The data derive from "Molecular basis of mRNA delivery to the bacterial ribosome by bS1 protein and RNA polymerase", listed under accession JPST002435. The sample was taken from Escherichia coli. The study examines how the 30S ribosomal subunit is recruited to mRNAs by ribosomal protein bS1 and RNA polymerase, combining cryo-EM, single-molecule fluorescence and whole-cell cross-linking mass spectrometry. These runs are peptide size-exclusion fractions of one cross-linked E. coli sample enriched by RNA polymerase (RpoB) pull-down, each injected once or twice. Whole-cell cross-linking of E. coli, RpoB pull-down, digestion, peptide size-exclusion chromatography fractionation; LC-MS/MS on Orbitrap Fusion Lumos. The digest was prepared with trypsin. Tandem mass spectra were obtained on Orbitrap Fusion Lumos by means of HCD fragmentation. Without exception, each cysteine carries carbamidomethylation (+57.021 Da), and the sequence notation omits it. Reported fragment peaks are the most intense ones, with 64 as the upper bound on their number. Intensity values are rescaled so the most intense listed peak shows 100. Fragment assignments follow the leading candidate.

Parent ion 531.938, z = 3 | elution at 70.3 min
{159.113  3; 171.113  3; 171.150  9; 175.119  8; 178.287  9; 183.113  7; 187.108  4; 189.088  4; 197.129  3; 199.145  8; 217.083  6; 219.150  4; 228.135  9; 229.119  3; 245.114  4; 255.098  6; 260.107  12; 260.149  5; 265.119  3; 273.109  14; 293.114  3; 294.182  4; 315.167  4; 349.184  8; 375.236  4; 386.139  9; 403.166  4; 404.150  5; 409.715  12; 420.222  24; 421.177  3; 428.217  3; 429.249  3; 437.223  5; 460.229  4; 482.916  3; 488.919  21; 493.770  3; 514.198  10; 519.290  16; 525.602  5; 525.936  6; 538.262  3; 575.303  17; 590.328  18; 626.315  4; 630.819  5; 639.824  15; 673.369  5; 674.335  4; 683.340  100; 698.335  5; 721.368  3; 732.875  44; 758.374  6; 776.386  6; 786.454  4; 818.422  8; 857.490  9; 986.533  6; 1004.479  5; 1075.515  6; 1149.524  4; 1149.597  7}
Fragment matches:
- 175.119: y1 +R
- 349.184: y3 +SS
- 420.222: y4 +A
- 519.290: y5 +V
- 260.149: y5^2
- 590.328: y6 +A
- 721.368: y7 +M
- 818.422: y8 +P
- 409.715: y8^2
- 1149.524: y11 +DES
- 698.335: y13^2 +FV
- 199.145: b2 +VV
- 776.386: b7
- 1004.479: b9 +PM
- 1075.515: b10 +A
- 758.374: b7-H2O
- 171.150: a2
- 525.936: precursor-H2O^3
Peptide: VVFVDESPMAVASSR
How sure: 0.99
Mods: none
Molecular formula: C69H112N18O23S
Calculated monoisotopic mass: 1592.7868 Da
Matched intensity: 28%
Bonds covered: 9 of 14
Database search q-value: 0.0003
Protein match: Ribosomal RNA large subunit methyltransferase G (rlmG, Q8XAK8)
Organism: Escherichia coli